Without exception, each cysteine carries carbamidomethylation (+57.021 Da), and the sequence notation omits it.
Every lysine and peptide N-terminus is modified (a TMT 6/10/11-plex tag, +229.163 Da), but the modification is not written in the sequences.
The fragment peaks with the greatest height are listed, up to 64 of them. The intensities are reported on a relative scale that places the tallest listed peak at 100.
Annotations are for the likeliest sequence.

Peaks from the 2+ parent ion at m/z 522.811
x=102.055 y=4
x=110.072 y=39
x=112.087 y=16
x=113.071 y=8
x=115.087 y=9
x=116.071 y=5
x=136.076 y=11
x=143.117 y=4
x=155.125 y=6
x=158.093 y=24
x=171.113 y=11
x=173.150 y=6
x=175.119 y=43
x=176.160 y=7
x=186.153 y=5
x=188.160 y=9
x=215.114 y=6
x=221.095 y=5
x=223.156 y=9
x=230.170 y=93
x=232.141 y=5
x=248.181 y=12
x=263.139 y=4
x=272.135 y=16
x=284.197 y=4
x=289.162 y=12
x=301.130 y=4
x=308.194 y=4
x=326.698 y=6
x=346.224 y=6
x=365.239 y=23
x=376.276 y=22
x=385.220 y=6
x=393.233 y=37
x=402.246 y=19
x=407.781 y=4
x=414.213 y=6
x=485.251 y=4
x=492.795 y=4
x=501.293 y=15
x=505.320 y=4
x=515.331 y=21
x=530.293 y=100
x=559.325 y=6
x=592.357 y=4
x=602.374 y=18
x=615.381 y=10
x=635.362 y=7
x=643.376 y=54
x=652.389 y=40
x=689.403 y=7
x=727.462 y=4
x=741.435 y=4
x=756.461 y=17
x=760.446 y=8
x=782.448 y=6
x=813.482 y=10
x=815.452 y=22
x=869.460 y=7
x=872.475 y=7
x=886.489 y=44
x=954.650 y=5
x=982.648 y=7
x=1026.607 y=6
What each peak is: imm H 110.072; imm R-NH3 112.087; imm Y 136.076; int(LG-CO) 143.117; y1-NH3 158.093; int(LG) 171.113; y1 175.119; y2-NH3 215.114; cleaved tag 230.170; y2 232.141; y3-NH3 272.135; int(LLG) 284.197; y3 289.162; y6++ 326.698; a1 365.239; y4-NH3 385.220; b1 393.233; y4 402.246; y5 515.331; b2 530.293; a3 615.381; y6-NH3 635.362; b3 643.376; y6 652.389; b4 756.461; b5 813.482
Proposed peptide: YHLLGGR
Assignment confidence: 99%
Elemental formula: C45[13C]4H78N13[15N]O11 | Calculated monoisotopic mass: 1043.6079 Da | Backbone bonds with an ion: 6 of 6 | Precursor neutral mass: 1043.607 Da | Residues the ladder does not order: none

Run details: The sample under study is from Staphylococcus aureus. Cells or lysate treated with ticagrelor doses, heated across a temperature range; soluble protein collected, processed by modified SP3, trypsin-digested, TMT-labelled, analysed by shotgun LC-MS/MS on a Q Exactive Orbitrap. Experimental condition: tmt mix: ticagrelor doses and temperatures (2D thermal proteome profiling). Digestion enzyme: trypsin. Acquired on Q Exactive.